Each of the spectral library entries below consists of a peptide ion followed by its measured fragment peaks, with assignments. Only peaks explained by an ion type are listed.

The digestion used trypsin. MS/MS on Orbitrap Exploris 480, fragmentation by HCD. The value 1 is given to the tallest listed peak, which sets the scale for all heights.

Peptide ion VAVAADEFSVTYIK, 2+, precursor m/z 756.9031
mz:115.0865 int:0.057 "AA-CO internal"
mz:120.0807 int:0.073 "imm F"
mz:129.1021 int:0.228 "y1-H2O"
mz:130.0861 int:0.081 "y1-NH3"
mz:136.0755 int:0.059 "imm Y"
mz:143.0813 int:0.055 "AA internal"
mz:143.1177 int:0.453 "a2"
mz:147.1126 int:0.179 "y1"
mz:171.1125 int:1.000 "b2"
mz:242.1497 int:0.199 "AVA internal"
mz:260.1966 int:0.095 "y2"
mz:270.1811 int:0.355 "b3"
mz:313.1868 int:0.158 "AVAA internal"
mz:341.2178 int:0.094 "b4"
mz:423.2593 int:0.106 "y3"
mz:524.3075 int:0.223 "y4"
mz:623.3806 int:0.050 "y5"
mz:710.4144 int:0.155 "y6"
mz:857.4767 int:0.232 "y7"
mz:986.5138 int:0.157 "y8"
mz:1101.5452 int:0.382 "y9"
mz:1172.5812 int:0.566 "y10"
mz:1243.6189 int:0.578 "y11"
mz:1342.6887 int:0.123 "y12"
mz:1413.7252 int:0.046 "y13"
How sure: very strong

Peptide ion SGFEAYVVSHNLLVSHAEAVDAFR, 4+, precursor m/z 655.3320
mz:110.0713 int:0.366 "imm H"
mz:117.0657 int:0.089 "a2"
mz:120.0807 int:1.000 "imm F"
mz:136.0755 int:0.199 "imm Y"
mz:145.0605 int:0.069 "b2"
mz:175.1191 int:0.125 "y1"
mz:200.1387 int:0.074 "NL-CO internal"
mz:207.1129 int:0.054 "AY-CO internal"
mz:225.0981 int:0.087 "SH internal"
mz:228.1347 int:0.131 "NL internal"
mz:235.1073 int:0.056 "AY internal"
mz:249.1234 int:0.097 "FE-CO internal"
mz:277.1177 int:0.084 "FE internal"
mz:348.1551 int:0.062 "FEA internal"
mz:364.1494 int:0.074 "EAY internal"
mz:393.2233 int:0.135 "y3"
mz:508.2475 int:0.074 "y4"
mz:560.2938 int:0.061 "y15³⁺"
mz:678.3593 int:0.089 "y6"
mz:733.3854 int:0.167 "y20³⁺"
mz:776.3929 int:0.065 "y21³⁺"
mz:807.4019 int:0.098 "y7"
mz:862.4142 int:0.054 "b16-NH3²⁺"
mz:878.4360 int:0.162 "y8"
mz:883.4526 int:0.157 "y16²⁺"
mz:932.9911 int:0.093 "y17²⁺"
mz:1102.5261 int:0.139 "y10"
mz:1201.6019 int:0.084 "y11"
mz:2444.1809 int:0.070 "b23"
How sure: very strong

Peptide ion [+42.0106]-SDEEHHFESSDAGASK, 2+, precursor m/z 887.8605
mz:110.0711 int:1.000 "imm H"
mz:129.1020 int:0.612 "y1-H2O"
mz:130.0857 int:0.185 "y1-NH3"
mz:147.1124 int:0.468 "y1"
mz:216.1336 int:0.252 "y2-H2O"
mz:234.1445 int:0.829 "y2"
mz:305.1817 int:0.196 "y3"
mz:362.2021 int:0.339 "y4"
mz:433.2408 int:0.533 "y5"
mz:636.7842 int:0.444 "y12²⁺"
mz:640.2191 int:0.935 "b5"
mz:671.7452 int:0.437 "b11²⁺"
mz:707.2603 int:0.367 "b12²⁺"
mz:722.3280 int:0.336 "y8"
mz:735.7725 int:0.612 "b13²⁺"
mz:765.8229 int:0.163 "y14²⁺"
mz:771.2898 int:0.221 "b14²⁺"
mz:777.2772 int:0.512 "b6"
mz:814.8067 int:0.251 "b15²⁺"
mz:851.3678 int:0.432 "y9"
mz:924.3417 int:0.341 "b7"
mz:998.4324 int:0.812 "y10"
mz:1053.3859 int:0.317 "b8"
mz:1135.4965 int:0.898 "y11"
mz:1272.5479 int:0.162 "y12"
mz:1342.4658 int:0.429 "b11"
mz:1541.5701 int:0.323 "b14"
How sure: very strong

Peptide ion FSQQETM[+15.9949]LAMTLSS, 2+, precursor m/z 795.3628
mz:120.0804 int:0.765 "imm F"
mz:175.0710 int:0.278 "y2-H2O"
mz:193.0815 int:0.983 "y2"
mz:207.1124 int:0.429 "a2"
mz:235.1073 int:0.578 "b2"
mz:345.1548 int:0.219 "b3-H2O"
mz:491.2202 int:1.000 "b4"
mz:620.2664 int:0.311 "b5"
mz:850.3373 int:0.257 "b7-H2O"
mz:868.3512 int:0.987 "b7"
mz:963.4246 int:0.230 "b8-H2O"
mz:981.4312 int:0.701 "b8"
mz:1034.4575 int:0.350 "b9-H2O"
mz:1052.4688 int:0.900 "b9"
mz:1266.5500 int:0.293 "b11-H2O"
How sure: very strong